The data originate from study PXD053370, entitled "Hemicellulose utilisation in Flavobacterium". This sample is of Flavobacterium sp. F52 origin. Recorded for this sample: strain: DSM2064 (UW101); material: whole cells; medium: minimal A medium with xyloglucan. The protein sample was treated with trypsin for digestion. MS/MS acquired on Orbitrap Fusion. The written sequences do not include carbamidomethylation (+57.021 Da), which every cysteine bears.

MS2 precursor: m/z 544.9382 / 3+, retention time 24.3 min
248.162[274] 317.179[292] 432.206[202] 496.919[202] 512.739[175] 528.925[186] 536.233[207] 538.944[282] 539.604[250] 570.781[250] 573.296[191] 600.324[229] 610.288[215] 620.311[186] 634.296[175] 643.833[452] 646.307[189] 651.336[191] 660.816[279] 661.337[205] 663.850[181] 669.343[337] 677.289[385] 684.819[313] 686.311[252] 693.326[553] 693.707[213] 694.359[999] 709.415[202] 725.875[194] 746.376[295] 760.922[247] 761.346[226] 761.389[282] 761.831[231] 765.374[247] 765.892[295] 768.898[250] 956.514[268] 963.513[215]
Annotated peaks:
248.162	y_2
317.179	int. TSK
432.206	int. TSKD
512.739	b_9^2
538.944	precursor-H2O^3
600.324	y_10^2
643.833	y_11^2
677.289	b_6
684.819	b_12-NH3^2
693.326	b_12^2
694.359	y_12^2
746.376	y_6
956.514	y_8
Assignment: NMTSKDPLHFVDTK
Match probability: 99%
Modifications: none
Molecular formula: C71H113N19O23S
Precursor error: -3.0 ppm
Intensity explained: 44%
Backbone bonds with an ion: 7 of 13
Protein match: Acetyl-coenzyme A carboxylase carboxyl transferase subunit beta (accD, A0AAC9CY31)
Location: 77-90
Residues the ladder does not order: N1-M2, K5-D6, P7-L8, F10-D12, T13-K14